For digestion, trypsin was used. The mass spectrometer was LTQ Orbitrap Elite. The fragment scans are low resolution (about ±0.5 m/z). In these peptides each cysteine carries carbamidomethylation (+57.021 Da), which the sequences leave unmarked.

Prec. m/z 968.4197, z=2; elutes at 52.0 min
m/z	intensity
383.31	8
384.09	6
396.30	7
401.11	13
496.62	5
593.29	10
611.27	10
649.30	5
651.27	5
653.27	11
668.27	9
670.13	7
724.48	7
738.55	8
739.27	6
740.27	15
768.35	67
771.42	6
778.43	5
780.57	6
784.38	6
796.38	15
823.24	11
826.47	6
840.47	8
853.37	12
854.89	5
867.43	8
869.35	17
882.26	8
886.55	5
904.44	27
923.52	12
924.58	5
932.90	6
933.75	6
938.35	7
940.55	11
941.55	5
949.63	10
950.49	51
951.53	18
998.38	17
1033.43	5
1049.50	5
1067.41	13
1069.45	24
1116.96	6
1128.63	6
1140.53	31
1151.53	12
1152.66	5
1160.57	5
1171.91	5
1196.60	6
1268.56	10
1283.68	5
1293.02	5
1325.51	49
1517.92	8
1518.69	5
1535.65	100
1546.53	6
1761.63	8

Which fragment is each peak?
653.27 -> y5+, 740.27 -> y6+ +S, 869.35 -> y7+ +E, 998.38 -> y8+ +E, 1069.45 -> y9+ +A, 1140.53 -> y10+ +A, 1268.56 -> y11+ +Q, 1325.51 -> y12+ +G, 1535.65 -> y14+ +PL, 768.35 -> y14++, 401.11 -> b5+, 611.27 -> b7+ +PL, 668.27 -> b8+ +G, 796.38 -> b9+ +Q, 867.43 -> b10+ +A, 938.35 -> b11+ +A, 1067.41 -> b12+ +E, 1196.60 -> b13+ +E, 1283.68 -> b14+ +S, 1761.63 -> b18+, 383.31 -> b5-H2O+, 593.29 -> b7-H2O+, 651.27 -> b8-NH3+, 778.43 -> b9-H2O+, 1049.50 -> b12-H2O+

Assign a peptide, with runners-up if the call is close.
SGAGQPLGQAAEESSCCAR
Confidence in the match: confident, 99%

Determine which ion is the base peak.
The peak at m/z 1535.65 belongs to y14+, i.e. the last 14 residues (PLGQAAEESSCCAR), charge 1+.

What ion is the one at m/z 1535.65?
m/z 1535.65: y14+, the last 14 residues (PLGQAAEESSCCAR), charge 1+.

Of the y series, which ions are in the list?
y5, y6, y7, y8, y9, y10, y11, y12 and y14.

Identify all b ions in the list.
b5, b7, b8, b9, b10, b11, b12, b13, b14 and b18.